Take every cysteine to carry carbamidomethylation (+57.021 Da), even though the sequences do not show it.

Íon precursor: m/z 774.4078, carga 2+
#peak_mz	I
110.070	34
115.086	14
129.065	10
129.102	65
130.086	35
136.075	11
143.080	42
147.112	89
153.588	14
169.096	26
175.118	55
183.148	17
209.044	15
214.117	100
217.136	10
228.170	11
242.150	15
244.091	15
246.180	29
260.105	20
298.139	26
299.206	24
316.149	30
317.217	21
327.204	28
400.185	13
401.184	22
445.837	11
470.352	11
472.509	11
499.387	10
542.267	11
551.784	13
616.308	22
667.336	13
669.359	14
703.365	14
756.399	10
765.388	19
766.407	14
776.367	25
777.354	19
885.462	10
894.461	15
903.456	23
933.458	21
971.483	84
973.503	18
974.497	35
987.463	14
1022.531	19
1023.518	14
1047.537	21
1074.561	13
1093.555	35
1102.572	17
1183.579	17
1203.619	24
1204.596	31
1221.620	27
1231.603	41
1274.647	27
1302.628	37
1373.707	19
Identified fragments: none made
Match: none found
Measured neutral mass: 1546.801 Da

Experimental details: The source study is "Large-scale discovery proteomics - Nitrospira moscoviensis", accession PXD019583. Source species: Nitrospira moscoviensis. Experimental condition: run type: fraction series; strain: M-1; genome: NZ_CP011801.1; material: cells; medium: NOB mineral salts medium with nitrite; setting: membrane bioreactor, steady state; extract: soluble protein fraction, high pH reversed-phase fractionated; fraction: high pH fraction 3. Protease: trypsin. MS instrument: Q Exactive.